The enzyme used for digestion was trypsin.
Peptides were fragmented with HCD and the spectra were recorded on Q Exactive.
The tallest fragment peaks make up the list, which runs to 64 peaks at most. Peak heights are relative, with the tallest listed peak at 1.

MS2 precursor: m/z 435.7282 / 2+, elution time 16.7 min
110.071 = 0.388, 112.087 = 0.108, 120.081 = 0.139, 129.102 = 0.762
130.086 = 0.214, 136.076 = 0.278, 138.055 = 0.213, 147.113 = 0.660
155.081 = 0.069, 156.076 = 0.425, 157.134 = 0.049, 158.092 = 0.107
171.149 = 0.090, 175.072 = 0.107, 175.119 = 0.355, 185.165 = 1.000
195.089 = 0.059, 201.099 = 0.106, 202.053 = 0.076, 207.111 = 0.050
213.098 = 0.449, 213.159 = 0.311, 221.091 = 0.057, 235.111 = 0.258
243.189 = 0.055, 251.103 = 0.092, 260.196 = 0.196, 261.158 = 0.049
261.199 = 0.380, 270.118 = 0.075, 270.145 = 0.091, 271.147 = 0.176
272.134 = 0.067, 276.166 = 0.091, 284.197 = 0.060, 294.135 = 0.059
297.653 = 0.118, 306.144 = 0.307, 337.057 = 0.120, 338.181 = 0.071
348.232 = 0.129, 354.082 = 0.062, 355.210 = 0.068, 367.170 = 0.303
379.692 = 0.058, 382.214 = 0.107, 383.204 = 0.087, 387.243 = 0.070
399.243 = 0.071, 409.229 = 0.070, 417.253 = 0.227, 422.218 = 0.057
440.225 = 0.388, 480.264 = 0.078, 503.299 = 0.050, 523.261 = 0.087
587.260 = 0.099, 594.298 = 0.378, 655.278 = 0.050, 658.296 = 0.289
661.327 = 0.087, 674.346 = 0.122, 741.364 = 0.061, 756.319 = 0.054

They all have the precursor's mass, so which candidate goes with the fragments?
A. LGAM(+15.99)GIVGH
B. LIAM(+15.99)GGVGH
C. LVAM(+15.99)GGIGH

Choice C, LVAM(+15.99)GGIGH.

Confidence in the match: 0.99
Annotated peaks: 110.071 imm. H | 156.076 y1 | 185.165 a2 | 195.089 y2-H2O | 213.098 y2 | 213.159 b2 | 284.197 b3 | 294.135 y6^2+ | 383.204 y4 | 440.225 y5 | 523.261 y6-CH4SO | 587.260 y6 | 594.298 y7-CH4SO | 658.296 y7